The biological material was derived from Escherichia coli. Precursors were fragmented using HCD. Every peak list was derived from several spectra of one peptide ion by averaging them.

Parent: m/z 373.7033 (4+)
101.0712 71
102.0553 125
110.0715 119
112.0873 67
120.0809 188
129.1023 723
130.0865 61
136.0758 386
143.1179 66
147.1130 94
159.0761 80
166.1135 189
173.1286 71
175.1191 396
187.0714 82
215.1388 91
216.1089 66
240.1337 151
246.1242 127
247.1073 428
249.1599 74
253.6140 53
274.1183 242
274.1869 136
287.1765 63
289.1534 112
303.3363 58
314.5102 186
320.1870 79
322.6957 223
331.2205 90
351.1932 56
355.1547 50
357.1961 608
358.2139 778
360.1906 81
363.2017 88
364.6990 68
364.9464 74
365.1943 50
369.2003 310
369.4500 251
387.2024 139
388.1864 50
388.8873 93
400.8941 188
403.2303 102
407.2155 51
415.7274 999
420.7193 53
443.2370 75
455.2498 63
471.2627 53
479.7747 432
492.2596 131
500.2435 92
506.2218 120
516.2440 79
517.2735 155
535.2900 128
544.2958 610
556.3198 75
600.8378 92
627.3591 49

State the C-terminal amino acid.
R = arginine.

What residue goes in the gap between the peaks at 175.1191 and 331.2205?
With a residue mass of 156.1011, arginine (R) matches the gap of 156.1014.

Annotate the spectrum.
ion	m/z
y1+	175.1191
y2+	331.2205
y2++	166.1135
y4++	287.1765
y5++	322.6957
y6++	358.2139
y7++	415.7274
y8++	479.7747
y8+++	320.1870
y9++	544.2958
y9+++	363.2017
y10++	600.8378
y10+++	400.8941
y11+++	455.2498
y3-NH3+	443.2370
y4-NH3+	556.3198
y5-NH3+	627.3591
y7-NH3++	407.2155
y8-NH3++	471.2627
y9-H2O++	535.2900
b2-H2O+	274.1183
b3-H2O+	387.2024
b3-NH3+	388.1864
b4-H2O+	516.2440
a1+	101.0712
parent-H2O++++	369.2003
parent-NH3++++	369.4500
int(DA-CO)	159.0761
int(DA)	187.0714
imm(E)	102.0553
imm(R-NH3)	112.0873
imm(Y)	136.0758

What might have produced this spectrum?
QYIEKDAALERR, probability 99%